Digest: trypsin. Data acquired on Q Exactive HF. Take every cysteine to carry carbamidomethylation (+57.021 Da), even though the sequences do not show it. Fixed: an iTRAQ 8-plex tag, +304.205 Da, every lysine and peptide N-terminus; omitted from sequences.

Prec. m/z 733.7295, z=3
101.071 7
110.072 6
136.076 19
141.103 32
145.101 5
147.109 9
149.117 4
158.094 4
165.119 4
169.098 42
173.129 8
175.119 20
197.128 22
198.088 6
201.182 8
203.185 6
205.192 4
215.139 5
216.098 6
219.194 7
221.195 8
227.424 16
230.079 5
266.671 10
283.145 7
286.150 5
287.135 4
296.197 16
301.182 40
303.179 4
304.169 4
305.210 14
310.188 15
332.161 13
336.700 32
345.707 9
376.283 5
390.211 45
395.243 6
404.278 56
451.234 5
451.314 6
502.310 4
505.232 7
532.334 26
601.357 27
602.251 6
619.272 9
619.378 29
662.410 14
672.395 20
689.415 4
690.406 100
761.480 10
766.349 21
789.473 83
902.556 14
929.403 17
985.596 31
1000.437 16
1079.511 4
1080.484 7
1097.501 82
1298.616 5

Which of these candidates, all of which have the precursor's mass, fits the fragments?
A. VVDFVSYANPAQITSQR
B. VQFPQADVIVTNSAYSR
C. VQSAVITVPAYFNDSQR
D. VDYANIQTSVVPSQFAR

(C)
The b and y ions that match come to 4 for A, 3 for B, 15 for C and 2 for D.

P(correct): 99%
Annotation:
Imm-Q 101.071
Imm-Y 136.076
int(PA-CO) 141.103
y1-NH3 158.094
int(PA) 169.098
y1 175.119
int(VP) 197.128
int(QS-H2O) 198.088
int(IT) 215.139
int(QS) 216.098
y2-NH3 286.150
int(QSA) 287.135
y2 303.179
intact tag 305.210
int(PAY) 332.161
a1 376.283
y3 390.211
b1 404.278
y4 505.232
b2 532.334
b3-H2O 601.357
y5-NH3 602.251
y5 619.272
b3 619.378
a4 662.410
b4-H2O 672.395
b4 690.406
a5 761.480
y6 766.349
b5 789.473
b6 902.556
y7 929.403
b7-H2O 985.596
y8 1000.437
y9-H2O 1079.511
y9-NH3 1080.484
y9 1097.501